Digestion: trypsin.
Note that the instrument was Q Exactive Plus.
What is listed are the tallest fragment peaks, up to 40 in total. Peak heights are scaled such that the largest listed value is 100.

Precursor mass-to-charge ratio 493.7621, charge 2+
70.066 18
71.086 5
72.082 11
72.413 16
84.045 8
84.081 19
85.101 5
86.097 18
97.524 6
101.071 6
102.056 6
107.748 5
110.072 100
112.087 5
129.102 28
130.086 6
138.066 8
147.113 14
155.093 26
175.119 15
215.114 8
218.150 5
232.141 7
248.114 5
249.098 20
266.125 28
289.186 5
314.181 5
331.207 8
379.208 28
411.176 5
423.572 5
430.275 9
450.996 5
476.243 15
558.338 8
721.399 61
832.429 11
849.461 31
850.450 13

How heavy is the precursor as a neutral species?
985.510 Da, where the mass equals 2 times (m/z − 1.00728).

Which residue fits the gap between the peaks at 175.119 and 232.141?
Gap of 57.022 observed, consistent with residue mass 57.021 for glycine (G).

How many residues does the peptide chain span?
The peptide has 8 residues.

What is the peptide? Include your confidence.
HQYQVVGR
Est. probability: 99%

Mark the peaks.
{"immonium V": 72.08, "immonium Q-NH3": 84.05, "immonium Q": 101.07, "immonium H": 110.07, "immonium R-NH3": 112.09, "y1": 175.12, "y2-NH3": 215.11, "y2": 232.14, "b2-H2O": 248.11, "b2-NH3": 249.10, "b2": 266.13, "y3-NH3": 314.18, "y3": 331.21, "b3-H2O": 411.18, "y4": 430.28, "y5": 558.34, "y6": 721.40, "y7-NH3": 832.43, "y7": 849.46}